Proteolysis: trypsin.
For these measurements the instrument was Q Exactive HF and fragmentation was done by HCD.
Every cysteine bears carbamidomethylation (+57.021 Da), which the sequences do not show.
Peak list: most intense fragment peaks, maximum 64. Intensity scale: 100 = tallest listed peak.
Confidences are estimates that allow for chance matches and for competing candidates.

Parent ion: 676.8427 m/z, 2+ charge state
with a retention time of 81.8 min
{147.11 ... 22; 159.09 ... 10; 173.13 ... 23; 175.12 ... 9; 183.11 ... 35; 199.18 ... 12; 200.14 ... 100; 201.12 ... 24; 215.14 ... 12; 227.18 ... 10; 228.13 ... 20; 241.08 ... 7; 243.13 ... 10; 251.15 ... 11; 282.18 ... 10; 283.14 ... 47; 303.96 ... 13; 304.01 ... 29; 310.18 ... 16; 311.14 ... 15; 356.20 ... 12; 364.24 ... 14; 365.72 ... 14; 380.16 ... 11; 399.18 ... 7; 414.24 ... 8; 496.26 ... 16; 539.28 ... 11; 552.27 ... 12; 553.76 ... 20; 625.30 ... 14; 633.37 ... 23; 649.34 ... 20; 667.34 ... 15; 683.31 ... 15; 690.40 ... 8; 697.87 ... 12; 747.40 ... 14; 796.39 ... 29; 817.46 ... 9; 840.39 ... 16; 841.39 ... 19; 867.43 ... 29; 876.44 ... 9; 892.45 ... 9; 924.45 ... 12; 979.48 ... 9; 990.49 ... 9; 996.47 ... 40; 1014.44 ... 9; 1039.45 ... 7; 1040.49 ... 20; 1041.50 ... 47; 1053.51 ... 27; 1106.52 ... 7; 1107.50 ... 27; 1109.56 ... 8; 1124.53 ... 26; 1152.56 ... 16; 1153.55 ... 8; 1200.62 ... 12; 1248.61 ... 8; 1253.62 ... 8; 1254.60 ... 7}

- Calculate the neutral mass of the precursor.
  The calculation (m/z − 1.00728) × 2 returns 1351.671 Da.

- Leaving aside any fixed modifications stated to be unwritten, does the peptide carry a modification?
  None to report.

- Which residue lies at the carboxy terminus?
  Lysine (K).

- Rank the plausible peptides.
  VTVEQLMFEEK, 0.99

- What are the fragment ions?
  147.11 -> y1 | 173.13 -> a2 | 183.11 -> b2-H2O | 201.12 -> b2 | 282.18 -> b3-H2O | 539.28 -> b5-H2O | 552.27 -> y4 | 683.31 -> y5 | 796.39 -> y6 | 924.45 -> y7 | 1053.51 -> y8 | 1152.56 -> y9 | 1253.62 -> y10
Probably mixed in: LHLPTAPPPLNEGESLVSR, 3+, precursor 676.37. Ions: 175.12 -> y1 | 251.15 -> b2 | 364.24 -> b3 | 633.37 -> b6 | 747.40 -> y7 | 876.44 -> y8 | 990.49 -> y9 | 1200.62 -> y11